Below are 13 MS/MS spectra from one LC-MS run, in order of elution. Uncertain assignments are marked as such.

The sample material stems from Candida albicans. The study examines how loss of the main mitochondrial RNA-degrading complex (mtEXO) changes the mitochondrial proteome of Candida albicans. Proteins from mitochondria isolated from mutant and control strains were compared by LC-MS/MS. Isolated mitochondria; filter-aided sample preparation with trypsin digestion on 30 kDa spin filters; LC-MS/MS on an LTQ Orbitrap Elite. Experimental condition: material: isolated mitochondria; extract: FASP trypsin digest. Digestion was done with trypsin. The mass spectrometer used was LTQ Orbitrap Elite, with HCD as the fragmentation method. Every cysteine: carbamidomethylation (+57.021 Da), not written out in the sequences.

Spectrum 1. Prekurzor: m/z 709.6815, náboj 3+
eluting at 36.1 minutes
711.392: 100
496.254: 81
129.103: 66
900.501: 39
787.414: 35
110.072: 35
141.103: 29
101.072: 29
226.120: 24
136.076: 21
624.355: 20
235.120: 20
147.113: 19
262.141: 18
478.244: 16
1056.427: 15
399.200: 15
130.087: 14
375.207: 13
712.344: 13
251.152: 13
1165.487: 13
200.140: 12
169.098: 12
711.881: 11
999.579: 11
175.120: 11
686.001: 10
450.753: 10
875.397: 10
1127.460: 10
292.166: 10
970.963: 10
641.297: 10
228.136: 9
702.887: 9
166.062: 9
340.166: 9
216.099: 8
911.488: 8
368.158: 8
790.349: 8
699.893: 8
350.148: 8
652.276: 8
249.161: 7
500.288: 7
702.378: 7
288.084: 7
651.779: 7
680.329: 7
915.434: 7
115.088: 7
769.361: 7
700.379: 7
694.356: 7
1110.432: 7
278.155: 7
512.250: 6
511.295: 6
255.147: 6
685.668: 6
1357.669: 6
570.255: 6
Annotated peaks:
496.25	y4
129.10	y1-H2O
900.50	y7
787.41	y6
110.07	immonium H
141.10	a2
101.07	immonium Q
226.12	PQ internal
136.08	immonium Y
624.36	y5
235.12	PH internal
147.11	y1
262.14	y2
478.24	y4-H2O
1056.43	b10
399.20	y3
130.09	y1-NH3
169.10	b2
999.58	y8
686.00	y18(3+) M+1
450.75	y7(2+)
1127.46	b11
292.17	YK internal
970.96	y17-NH3(2+)
641.30	b6
340.17	PQN internal
216.10	NT internal
350.15	PHD internal
500.29	y8(2+)
288.08	GDD internal
915.43	y16(2+)
769.36	b7
1110.43	b11-NH3
512.25	b5
685.67	y18(3+)
1357.67	y12
570.26	PQNTE internal
Ranked matches:
#1 APQNTEQGDDAVLYKPHDK selected as M+1 [99%]
Species: Candida albicans | Precursor neutral mass: 2126.023 Da (M+1 peak)

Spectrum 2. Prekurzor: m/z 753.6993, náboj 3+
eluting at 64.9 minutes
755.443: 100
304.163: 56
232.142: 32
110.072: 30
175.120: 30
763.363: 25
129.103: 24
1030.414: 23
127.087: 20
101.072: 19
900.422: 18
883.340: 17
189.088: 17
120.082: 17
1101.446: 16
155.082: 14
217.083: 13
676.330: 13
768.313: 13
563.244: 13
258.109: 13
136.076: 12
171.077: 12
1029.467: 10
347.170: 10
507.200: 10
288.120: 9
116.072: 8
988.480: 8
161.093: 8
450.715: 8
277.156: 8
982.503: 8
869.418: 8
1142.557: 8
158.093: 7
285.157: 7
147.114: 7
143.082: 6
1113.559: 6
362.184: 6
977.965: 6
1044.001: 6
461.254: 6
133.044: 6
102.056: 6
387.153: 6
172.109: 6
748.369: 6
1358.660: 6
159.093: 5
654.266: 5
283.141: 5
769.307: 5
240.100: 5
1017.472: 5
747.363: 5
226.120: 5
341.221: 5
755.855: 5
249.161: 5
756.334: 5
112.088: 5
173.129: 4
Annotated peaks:
304.16	y2
110.07	immonium H
175.12	y1
763.36	y7
127.09	a2
101.07	immonium Q
900.42	y8
120.08	immonium F
155.08	b2
676.33	y6
563.24	y5
1029.47	y9
988.48	y18(2+)
450.72	y8(2+)
1142.56	y10
158.09	y1-NH3
977.97	b19(2+)
1044.00	y19-NH3(2+)
102.06	immonium E
748.37	b14(2+)
1358.66	b13
283.14	b3
1017.47	b10
747.36	p-H2O(3+)
112.09	immonium R-NH3
Ranked matches:
#1 GPQGSGKEEFVLEHSLGSDER selected as M+1 [99%]
Precursor neutral mass: 2258.076 Da (M+1 peak)

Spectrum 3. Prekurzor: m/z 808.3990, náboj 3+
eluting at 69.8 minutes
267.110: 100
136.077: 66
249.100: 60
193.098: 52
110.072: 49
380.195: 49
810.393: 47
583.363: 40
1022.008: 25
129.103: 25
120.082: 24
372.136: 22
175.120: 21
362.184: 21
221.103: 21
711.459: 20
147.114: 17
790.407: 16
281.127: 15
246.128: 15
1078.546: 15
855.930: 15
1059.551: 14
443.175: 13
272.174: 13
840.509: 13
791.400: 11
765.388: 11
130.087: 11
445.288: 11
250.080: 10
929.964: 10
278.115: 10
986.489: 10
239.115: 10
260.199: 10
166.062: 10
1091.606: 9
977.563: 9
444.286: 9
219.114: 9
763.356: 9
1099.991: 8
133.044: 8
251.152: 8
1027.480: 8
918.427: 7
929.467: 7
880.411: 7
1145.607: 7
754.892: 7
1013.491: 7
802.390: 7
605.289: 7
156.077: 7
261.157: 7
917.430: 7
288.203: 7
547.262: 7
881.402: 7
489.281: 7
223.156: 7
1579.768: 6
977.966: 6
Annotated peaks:
267.11	b2
249.10	b2-H2O
110.07	immonium H
380.20	b3
583.36	y5
1022.01	y18(2+)
120.08	immonium F
175.12	y1
362.18	b3-H2O
711.46	y6
790.41	y14(2+)
1078.55	y19(2+)
855.93	y15(2+)
272.17	y2
840.51	y7
929.96	y16(2+) M+1
986.49	y17(2+)
239.12	a2
1091.61	y9
977.56	y8
251.15	HL internal
929.47	y16(2+)
1145.61	y10-NH3
754.89	y13(2+)
1013.49	y18-NH3(2+)
802.39	p-NH3(3+)
547.26	b5-H2O
489.28	y8(2+)
223.16	HL-CO internal
977.97	y17-NH3(2+)
Ranked matches:
#1 EHLANFMAMNTANHEKPTLPR selected as M+1 [99%]
Precursor neutral mass: 2422.175 Da (M+1 peak)

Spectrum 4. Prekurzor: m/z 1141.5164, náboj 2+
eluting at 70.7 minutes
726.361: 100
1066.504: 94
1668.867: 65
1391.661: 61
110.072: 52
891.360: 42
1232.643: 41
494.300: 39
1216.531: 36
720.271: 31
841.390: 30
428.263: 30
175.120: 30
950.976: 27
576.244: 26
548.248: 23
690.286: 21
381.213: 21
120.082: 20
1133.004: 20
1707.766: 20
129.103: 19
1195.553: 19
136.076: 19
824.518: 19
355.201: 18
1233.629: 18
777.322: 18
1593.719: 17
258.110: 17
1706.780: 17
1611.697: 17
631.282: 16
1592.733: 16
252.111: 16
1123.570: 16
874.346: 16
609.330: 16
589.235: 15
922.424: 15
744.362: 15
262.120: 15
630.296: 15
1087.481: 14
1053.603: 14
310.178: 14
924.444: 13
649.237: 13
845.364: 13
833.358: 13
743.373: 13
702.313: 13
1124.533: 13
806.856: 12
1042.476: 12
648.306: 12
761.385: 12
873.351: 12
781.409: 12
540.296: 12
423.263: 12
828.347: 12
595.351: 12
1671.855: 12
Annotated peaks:
726.36	y6
1066.50	y9
1391.66	y12
110.07	immonium H
891.36	b8
1216.53	b11
841.39	y7
175.12	y1
576.24	b5
548.25	a5
690.29	b6
120.08	immonium F
1133.00	p-NH3(2+)
1195.55	y10
136.08	immonium Y
777.32	b7
258.11	b3-H2O
1706.78	y15
1592.73	y14
252.11	HN internal
874.35	b8-NH3
922.42	y16(2+)
744.36	y13-H2O(2+)
1087.48	b10
873.35	b8-H2O
540.30	y4
Ranked matches:
#1 SSTYHNSNPVEPQN(+0.98)GEFFAR [99%]
Species: Candida albicans | Precursor neutral mass: 2281.018 Da

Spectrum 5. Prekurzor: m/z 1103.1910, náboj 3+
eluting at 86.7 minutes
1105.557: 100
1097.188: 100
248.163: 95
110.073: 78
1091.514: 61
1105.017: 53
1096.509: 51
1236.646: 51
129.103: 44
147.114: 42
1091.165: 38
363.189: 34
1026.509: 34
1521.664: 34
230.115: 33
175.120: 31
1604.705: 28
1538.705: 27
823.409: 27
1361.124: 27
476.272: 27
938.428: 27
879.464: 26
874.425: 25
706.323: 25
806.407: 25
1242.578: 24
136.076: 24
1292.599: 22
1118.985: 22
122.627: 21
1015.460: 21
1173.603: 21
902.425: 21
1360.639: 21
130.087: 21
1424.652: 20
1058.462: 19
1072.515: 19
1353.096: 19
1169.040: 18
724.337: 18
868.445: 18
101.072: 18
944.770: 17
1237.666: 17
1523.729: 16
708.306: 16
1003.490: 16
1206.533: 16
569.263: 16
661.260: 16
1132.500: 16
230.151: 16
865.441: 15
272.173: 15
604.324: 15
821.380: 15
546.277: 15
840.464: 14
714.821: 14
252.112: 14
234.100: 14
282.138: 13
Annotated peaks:
1097.19	p-NH3(3+)
248.16	y2
110.07	immonium H
1091.51	y18-H2O(2+)
129.10	y1-H2O
147.11	y1
363.19	y3
1026.51	y8
1521.66	b25-NH3(2+)
230.12	b2
823.41	b7
476.27	y4
879.46	y7
874.43	y14(2+)
706.32	b6-H2O
1242.58	y20(2+)
136.08	immonium Y
1173.60	y9
1360.64	y22(2+)
130.09	y1-NH3
1424.65	y23(2+)
1058.46	b18-H2O(2+)
1169.04	y19(2+)
724.34	b6
101.07	a1
569.26	b5-H2O
1132.50	b19-NH3(2+)
230.15	y2-H2O
604.32	y5
252.11	NH internal
Ranked matches:
#1 QTTQQHVFHYASMAHN(+0.98)NHFFFQQLDTK selected as M+1 [40%]
#2 QTTQQHVFHYASMAHNN(+0.98)HFFFQQLDTK selected as M+1 [40%]
#3 QTTQQHVFHYASMAHNNHFFFQQLDTK selected as M+2 [10%]
Deamidation and a 13C precursor both add about 1 Da.
Species: Candida albicans | Precursor neutral mass: 3306.551 Da (M+1 peak)

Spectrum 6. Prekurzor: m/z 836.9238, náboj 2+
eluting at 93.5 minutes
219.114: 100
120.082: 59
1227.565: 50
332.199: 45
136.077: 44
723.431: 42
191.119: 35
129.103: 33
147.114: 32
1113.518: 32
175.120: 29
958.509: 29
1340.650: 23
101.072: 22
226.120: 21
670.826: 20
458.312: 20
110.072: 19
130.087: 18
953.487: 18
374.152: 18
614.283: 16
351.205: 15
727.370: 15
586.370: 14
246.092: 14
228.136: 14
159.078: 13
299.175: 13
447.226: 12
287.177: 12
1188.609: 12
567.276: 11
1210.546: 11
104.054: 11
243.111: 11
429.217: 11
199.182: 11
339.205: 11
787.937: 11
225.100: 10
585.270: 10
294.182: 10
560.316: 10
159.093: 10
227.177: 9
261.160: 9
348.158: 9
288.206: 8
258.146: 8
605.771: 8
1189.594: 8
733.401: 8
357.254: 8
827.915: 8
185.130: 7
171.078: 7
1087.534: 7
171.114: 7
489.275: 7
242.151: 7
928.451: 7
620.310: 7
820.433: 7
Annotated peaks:
219.11	b2
120.08	immonium F
1227.57	y10
332.20	b3
723.43	y6
191.12	a2
1113.52	y9
175.12	y1
1340.65	y11
101.07	immonium Q
670.83	y11(2+)
458.31	y4
110.07	immonium H
953.49	y8
614.28	y10(2+)
727.37	y12(2+)
586.37	y5
228.14	LN internal
299.18	QGL internal
1210.55	y10-NH3
199.18	LL-CO internal
227.18	LL internal
288.21	y2
605.77	y10-NH3(2+)
827.92	p-NH3(2+)
185.13	AL internal
171.11	GL internal
Ranked matches:
#1 FALLNCDDHQGLLR selected as M+1 [99%]
Precursor neutral mass: 1671.833 Da (M+1 peak)

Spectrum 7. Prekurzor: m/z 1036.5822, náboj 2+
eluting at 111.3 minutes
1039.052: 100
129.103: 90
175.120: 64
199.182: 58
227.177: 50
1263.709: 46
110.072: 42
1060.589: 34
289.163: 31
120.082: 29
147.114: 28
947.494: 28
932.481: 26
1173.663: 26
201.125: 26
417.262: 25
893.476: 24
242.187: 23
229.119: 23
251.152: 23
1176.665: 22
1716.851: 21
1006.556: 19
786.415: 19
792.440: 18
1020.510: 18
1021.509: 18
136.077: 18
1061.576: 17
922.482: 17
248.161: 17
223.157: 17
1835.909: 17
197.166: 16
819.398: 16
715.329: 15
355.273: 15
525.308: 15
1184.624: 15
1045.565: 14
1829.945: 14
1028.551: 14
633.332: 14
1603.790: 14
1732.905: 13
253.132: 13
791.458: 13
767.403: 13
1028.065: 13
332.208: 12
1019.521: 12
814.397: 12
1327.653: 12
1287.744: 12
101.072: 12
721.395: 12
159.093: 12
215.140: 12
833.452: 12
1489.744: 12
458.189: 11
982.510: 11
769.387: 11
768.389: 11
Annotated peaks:
129.10	y1-H2O
199.18	a2
227.18	b2
1060.59	y9
147.11	y1
947.49	y8
1173.66	y10
417.26	y3
633.33	y5
767.40	b7-H2O
833.45	y7
458.19	LDND internal
769.39	b7-NH3 M+1
768.39	b7-NH3
Ranked matches:
#1 IILDNDTLLLNTVTDNRK selected as M+1 [90%]
Species: Candida albicans | Precursor neutral mass: 2071.150 Da (M+1 peak)

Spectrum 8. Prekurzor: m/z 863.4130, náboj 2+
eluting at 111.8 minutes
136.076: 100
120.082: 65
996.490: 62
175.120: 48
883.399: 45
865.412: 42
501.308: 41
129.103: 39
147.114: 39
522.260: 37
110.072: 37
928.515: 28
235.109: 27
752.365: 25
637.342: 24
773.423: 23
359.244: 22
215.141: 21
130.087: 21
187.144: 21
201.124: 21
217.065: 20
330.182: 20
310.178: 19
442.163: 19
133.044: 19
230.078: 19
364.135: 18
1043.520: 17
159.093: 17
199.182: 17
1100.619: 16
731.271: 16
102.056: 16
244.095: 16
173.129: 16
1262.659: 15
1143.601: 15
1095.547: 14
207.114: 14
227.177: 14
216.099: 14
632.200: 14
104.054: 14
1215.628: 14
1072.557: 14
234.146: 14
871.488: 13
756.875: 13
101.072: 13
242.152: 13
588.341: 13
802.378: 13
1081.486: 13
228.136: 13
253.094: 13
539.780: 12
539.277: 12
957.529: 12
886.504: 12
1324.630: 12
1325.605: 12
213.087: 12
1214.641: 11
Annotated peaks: none made
Ranked matches: unidentified
Precursor neutral mass: 1724.811 Da

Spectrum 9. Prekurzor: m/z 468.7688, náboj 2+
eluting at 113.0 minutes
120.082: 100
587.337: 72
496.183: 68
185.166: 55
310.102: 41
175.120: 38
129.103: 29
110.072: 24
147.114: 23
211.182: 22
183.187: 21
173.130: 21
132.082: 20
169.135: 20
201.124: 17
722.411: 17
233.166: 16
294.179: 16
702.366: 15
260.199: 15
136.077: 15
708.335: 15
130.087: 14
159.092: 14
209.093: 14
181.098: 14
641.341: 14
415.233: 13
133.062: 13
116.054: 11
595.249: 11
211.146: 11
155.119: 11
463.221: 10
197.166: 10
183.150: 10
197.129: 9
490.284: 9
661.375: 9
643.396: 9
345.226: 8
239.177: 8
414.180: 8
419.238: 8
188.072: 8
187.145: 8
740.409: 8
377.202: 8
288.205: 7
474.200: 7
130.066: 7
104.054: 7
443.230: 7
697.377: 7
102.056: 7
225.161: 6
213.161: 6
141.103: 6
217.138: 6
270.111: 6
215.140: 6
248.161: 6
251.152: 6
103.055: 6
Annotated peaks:
175.12	y1
110.07	immonium H
169.14	a2
641.34	y5
197.13	b2
419.24	y7(2+)
740.41	y6
288.21	y2
Ranked matches:
#1 VPVDTHIR [75%]
Precursor neutral mass: 935.523 Da

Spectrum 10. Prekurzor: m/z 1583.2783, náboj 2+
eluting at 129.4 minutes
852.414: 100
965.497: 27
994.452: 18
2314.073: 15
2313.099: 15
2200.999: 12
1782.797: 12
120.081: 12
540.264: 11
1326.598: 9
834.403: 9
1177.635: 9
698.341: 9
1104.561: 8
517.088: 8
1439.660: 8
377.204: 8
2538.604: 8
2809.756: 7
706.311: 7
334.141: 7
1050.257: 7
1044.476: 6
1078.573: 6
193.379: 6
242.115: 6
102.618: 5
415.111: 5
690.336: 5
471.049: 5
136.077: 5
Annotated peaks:
852.41	y8
965.50	y9
994.45	b19(2+)
2313.10	b22
120.08	immonium F
540.26	y4
1326.60	b12
834.40	y8-H2O
1177.64	y11
698.34	y6
1439.66	b13
377.20	y3
334.14	b3
1078.57	y10
242.12	PGS internal
136.08	immonium Y
Ranked matches:
#1 DAFVVYQGHHGDLGASFADVILPGSAYTEK selected as M+1 [90%]
Species: Candida albicans | Precursor neutral mass: 3164.542 Da (M+1 peak)

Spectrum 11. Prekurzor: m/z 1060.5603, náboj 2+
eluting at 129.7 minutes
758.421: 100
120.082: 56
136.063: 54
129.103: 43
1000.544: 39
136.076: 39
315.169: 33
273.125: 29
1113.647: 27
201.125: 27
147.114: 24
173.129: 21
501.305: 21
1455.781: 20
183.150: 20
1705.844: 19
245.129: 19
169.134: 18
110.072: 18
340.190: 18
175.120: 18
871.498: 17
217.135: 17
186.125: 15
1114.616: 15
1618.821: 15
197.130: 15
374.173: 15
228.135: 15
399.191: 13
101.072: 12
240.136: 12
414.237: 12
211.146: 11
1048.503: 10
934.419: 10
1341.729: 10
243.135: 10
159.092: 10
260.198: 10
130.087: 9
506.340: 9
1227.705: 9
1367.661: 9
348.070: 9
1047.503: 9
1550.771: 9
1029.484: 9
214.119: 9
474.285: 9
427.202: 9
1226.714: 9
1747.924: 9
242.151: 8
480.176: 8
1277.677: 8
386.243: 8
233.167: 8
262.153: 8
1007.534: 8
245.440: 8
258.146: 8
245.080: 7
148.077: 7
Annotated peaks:
758.42	y7
1000.54	y9
136.08	immonium Y
315.17	b3
1113.65	y10
201.13	b2
173.13	a2
1455.78	y13
1705.84	y15
340.19	EIP internal
175.12	y1
871.50	y8
1618.82	y14
101.07	immonium Q
414.24	b4
1341.73	y12
1226.71	y11
480.18	SYND internal
386.24	a4
262.15	y2
1007.53	y18-H2O(2+)
Ranked matches:
#1 SLNVSYNDLIEIPQGTLSR selected as M+1 [99%]
Species: Candida albicans | Precursor neutral mass: 2119.106 Da (M+1 peak)

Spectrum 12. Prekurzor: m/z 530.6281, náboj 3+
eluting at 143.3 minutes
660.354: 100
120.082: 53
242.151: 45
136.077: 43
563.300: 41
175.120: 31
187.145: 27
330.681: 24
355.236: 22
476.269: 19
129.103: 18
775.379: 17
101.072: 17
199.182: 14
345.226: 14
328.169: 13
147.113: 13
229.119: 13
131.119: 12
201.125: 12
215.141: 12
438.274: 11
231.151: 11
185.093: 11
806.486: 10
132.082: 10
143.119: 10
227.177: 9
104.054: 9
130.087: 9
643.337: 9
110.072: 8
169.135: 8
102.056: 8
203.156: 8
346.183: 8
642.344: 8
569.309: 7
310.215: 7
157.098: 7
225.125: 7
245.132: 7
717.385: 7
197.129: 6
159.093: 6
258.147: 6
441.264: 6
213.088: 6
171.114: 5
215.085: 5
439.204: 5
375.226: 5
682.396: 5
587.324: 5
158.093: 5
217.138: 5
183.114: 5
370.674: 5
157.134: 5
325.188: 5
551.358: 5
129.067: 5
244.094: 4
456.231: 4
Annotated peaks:
660.35	y6
242.15	b2
563.30	y5
175.12	y1
187.15	TI-CO internal
330.68	y6(2+)
355.24	b3
476.27	y4
775.38	y7
101.07	immonium Q
199.18	II-CO internal
345.23	y3
328.17	LMT-H2O internal
229.12	ID internal
201.13	ID-CO internal
215.14	TI internal
185.09	PS internal
143.12	GI-CO internal
227.18	II internal
104.05	immonium M
346.18	LMT internal
642.34	y6-H2O
569.31	b5-H2O
157.10	PS-CO internal
225.13	b2-NH3
245.13	LM internal
197.13	TI-H2O internal
213.09	DP internal
171.11	GI internal
682.40	b6-H2O
587.32	b5
158.09	y1-NH3
217.14	LM-CO internal
Ranked matches:
#1 LQLMTIIDPSMGIR selected as M+2 [99%]
Species: Candida albicans | Precursor neutral mass: 1588.862 Da (M+2 peak)

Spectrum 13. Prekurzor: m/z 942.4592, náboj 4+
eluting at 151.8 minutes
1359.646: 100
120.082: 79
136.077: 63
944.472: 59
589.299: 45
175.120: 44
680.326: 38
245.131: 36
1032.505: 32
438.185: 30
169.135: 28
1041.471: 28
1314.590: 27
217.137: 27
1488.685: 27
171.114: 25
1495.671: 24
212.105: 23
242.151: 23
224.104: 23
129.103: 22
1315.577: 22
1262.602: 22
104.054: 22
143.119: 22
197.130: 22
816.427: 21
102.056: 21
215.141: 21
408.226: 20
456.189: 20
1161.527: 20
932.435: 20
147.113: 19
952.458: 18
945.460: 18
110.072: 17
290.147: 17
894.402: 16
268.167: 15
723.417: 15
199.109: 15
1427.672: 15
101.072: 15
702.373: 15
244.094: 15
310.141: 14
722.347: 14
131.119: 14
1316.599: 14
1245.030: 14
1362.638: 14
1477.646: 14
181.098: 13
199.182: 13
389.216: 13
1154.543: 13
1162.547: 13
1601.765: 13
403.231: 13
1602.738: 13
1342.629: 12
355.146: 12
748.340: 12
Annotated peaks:
1359.65	y12
120.08	immonium F
136.08	immonium Y
589.30	y5
175.12	y1
680.33	y12(2+)
245.13	FP internal
1032.51	y9
169.14	PV-CO internal
1488.69	y13
171.11	VA internal
1495.67	b13
242.15	b2
1262.60	y11
104.05	immonium M
143.12	VA-CO internal
197.13	PV internal
816.43	y7
102.06	immonium E
215.14	TL internal
1161.53	y10
932.44	b8
945.46	y8
110.07	immonium H
290.15	y2
268.17	PVA internal
199.11	PT internal
101.07	immonium Q
702.37	y6
244.09	QD internal
1477.65	b13-H2O
181.10	PT-H2O internal
1601.77	y14
403.23	y3
1342.63	y12-NH3
748.34	b13(2+)
Ranked matches:
#1 LQDYGFHAPTMSFPVAGTLMIEPTESENLGELDR selected as M+1 [90%]
Species: Candida albicans | Precursor neutral mass: 3765.808 Da (M+1 peak)